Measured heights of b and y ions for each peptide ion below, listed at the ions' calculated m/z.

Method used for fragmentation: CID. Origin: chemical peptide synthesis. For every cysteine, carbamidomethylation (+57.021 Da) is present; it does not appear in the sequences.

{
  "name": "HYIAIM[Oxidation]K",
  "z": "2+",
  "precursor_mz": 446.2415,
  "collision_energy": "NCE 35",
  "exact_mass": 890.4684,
  "ions": [[147.1128,2,"y1"],[294.1482,3,"y2"],[301.1295,20,"b2"],[373.1887,2,"b6++"],[414.2136,100,"b3"],[478.2694,4,"y4"],[485.2507,3,"b4"],[591.3535,27,"y5"],[598.3348,8,"b5"],[745.3702,7,"b6"],[754.4167,17,"y6"]]
}

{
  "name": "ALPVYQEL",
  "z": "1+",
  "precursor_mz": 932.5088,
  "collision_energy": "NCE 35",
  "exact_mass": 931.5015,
  "ions": [[381.2496,1,"b4"],[389.2031,2,"y3"],[544.3130,8,"b5"],[552.2664,8,"y4"],[672.3715,17,"b6"],[748.3876,100,"y6"],[801.4141,40,"b7"]]
}

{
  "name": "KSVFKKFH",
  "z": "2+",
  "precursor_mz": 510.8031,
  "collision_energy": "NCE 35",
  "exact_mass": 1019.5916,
  "ions": [[156.0768,12,"y1"],[216.1343,6,"b2"],[303.1452,20,"y2"],[315.2027,6,"b3"],[359.7342,4,"b6++"],[403.2396,6,"y6++"],[431.2401,16,"y3"],[433.2683,22,"b7++"],[446.7556,100,"y7++"],[462.2711,12,"b4"],[559.3351,22,"y4"],[590.3661,16,"b5"],[706.4035,24,"y5"],[718.4610,16,"b6"],[805.4719,22,"y6"],[865.5294,24,"b7"],[892.5040,41,"y7"]]
}

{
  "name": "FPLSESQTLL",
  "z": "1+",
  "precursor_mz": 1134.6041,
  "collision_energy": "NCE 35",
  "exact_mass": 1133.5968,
  "ions": [[358.2125,3,"b3"],[445.2445,4,"b4"],[474.2922,2,"y4"],[561.3243,4,"y5"],[574.2871,17,"b5"],[661.3192,8,"b6"],[690.3668,1,"y6"],[777.3989,6,"y7"],[789.3777,24,"b7"],[890.4254,32,"b8"],[987.5357,4,"y9"],[1003.5095,100,"b9"]]
}